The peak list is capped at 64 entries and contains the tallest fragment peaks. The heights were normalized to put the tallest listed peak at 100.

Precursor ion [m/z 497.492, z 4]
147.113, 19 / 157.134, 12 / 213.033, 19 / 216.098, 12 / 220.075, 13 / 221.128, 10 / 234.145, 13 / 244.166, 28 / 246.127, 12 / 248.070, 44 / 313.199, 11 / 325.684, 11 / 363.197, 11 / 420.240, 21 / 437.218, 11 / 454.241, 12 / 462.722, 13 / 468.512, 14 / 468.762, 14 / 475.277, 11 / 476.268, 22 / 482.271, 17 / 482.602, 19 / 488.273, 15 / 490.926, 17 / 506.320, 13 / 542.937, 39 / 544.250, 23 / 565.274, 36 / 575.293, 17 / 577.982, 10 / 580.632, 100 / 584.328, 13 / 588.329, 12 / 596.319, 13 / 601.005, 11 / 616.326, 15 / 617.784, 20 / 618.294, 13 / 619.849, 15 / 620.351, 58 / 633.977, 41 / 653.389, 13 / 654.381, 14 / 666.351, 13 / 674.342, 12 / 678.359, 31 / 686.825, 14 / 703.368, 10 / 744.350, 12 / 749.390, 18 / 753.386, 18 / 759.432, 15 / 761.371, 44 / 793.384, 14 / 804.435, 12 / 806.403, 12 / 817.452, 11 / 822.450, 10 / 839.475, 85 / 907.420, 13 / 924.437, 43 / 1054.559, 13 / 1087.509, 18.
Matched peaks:
* 580.632 = y13^3
* 761.371 = y6
* 248.070 = b2
* 924.437 = y7
* 633.977 = y14^3
* 542.937 = y12^3
* 244.166 = y2
* 544.250 = y8^2
* 617.784 = y9^2
* 147.113 = y1
* 1087.509 = y8
* 753.386 = b6
* 616.326 = b5
* 462.722 = y7^2
* 506.320 = internal IVRH
* 220.075 = a2
* 744.350 = y6-NH3
* 588.329 = a5
* 674.342 = y5
Putative peptide: SC(cam)IVRHFYYSNRC(cam)PK (almost certain)
Modified residues: carbamidomethylation on C2 and carbamidomethylation on C13
Molecular formula: C87H131N27O23S2
Share of listed intensity explained: 41%
Backbone bonds with an ion: 11 of 14
Protein match: Polycomb group RING finger protein 6 (PCGF6, Q9BYE7)
Protein positions: 157-171

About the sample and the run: The sample material stems from Homo sapiens. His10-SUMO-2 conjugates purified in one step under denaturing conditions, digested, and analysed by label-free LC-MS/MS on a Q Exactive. The proteins underwent trypsin digestion. Ion dissociation was performed by HCD.